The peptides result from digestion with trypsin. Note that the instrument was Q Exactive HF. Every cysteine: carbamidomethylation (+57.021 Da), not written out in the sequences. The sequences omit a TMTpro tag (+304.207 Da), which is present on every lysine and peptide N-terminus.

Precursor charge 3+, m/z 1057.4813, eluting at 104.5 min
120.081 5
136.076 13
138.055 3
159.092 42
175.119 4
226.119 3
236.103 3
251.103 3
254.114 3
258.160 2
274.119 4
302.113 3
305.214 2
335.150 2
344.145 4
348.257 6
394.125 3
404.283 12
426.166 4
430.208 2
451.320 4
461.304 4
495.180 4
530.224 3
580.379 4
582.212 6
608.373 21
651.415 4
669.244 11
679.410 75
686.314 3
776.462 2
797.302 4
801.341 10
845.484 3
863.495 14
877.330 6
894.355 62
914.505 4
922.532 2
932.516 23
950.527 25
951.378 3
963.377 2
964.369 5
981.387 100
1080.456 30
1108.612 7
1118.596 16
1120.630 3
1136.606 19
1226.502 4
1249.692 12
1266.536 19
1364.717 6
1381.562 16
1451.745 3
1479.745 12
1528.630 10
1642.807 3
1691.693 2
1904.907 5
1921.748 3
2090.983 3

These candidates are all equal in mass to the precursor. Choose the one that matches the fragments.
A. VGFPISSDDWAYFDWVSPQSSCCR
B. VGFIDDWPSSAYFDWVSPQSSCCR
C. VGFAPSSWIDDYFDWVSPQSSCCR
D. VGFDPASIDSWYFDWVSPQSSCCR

The answer is C. Matches among the b and y ions: 20 for A, 20 for B, 28 for C and 20 for D.

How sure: 99%
Ions assigned:
| m/z | ion |
|---|---|
| 981.387 | y8 |
| 679.410 | b4 |
| 894.355 | y7 |
| 159.092 | immonium W |
| 1080.456 | y9 |
| 950.527 | b7 |
| 932.516 | b7-H2O |
| 608.373 | b3 |
| 1136.606 | b8 |
| 1266.536 | y10 |
| 1381.562 | y11 |
| 1118.596 | b8-H2O |
| 863.495 | b6 |
| 136.076 | immonium Y |
| 1249.692 | b9 |
| 1479.745 | b11 |
| 404.283 | b1 |
| 669.244 | y5 |
| 1528.630 | y12 |
| 1108.612 | a8 |
| 1364.717 | b10 |
| 582.212 | y4 |
| 877.330 | y7-NH3 |
| 120.081 | immonium F |
| 964.369 | y8-NH3 |
| 1904.907 | b14 |
| 461.304 | b2 |
| 651.415 | a4 |
| 797.302 | y6 |
| 274.119 | int SW |
| 495.180 | y3 |
| 426.166 | int DYF |
| 344.145 | int IDD |
| 175.119 | y1 |
| 580.379 | a3 |
| 845.484 | b6-H2O |
| 686.314 | int PSSWID |
| 2090.983 | b15 |
| 1642.807 | b12 |
| 1451.745 | a11 |
| 394.125 | int DDY |
| 1921.748 | y15 |
| 530.224 | int WIDD |
| 302.113 | int DW |
| 226.119 | int PQ |
| 963.377 | y8-H2O |
| 776.462 | b5 |
| 1691.693 | y13 |
| 922.532 | a7 |
| 335.150 | y2 |
| 305.214 | intact tag |